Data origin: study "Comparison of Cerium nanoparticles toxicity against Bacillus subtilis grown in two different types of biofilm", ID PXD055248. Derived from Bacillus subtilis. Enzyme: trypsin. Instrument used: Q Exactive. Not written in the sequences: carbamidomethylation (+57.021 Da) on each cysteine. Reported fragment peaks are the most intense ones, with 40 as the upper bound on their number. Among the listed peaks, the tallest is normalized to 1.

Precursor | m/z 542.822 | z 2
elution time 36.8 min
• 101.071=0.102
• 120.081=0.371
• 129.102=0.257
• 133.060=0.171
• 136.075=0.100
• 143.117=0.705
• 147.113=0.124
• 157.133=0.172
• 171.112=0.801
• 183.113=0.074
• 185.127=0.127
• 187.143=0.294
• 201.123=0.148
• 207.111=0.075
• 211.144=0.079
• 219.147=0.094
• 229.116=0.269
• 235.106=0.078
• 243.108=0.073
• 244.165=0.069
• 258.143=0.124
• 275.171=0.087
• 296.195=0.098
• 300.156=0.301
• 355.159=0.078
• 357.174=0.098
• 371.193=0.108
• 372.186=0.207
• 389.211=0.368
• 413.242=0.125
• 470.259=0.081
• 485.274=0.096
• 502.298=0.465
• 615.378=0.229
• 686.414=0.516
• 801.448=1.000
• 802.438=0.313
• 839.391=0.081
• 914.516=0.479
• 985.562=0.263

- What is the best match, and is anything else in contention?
  VAIDAILNQK
Estimated confidence: confident
Also possible: none

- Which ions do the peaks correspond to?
  Q immonium: 101.071
y1-H2O: 129.102
a2: 143.117
y1: 147.113
internal AI-CO: 157.133
b2: 171.112
internal AI: 185.127
internal ID-CO: 201.123
internal ID: 229.116
internal NQ: 243.108
y2-NH3: 258.143
y2: 275.171
internal AID: 300.156
internal AIDA: 371.193
y3-NH3: 372.186
y3: 389.211
b5: 470.259
y4-NH3: 485.274
y4: 502.298
y5: 615.378
y6: 686.414
y7: 801.448
y8: 914.516
y9: 985.562

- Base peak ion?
  The ion at m/z 801.448 is y7, corresponding to the last 7 residues (DAILNQK), charge 1+.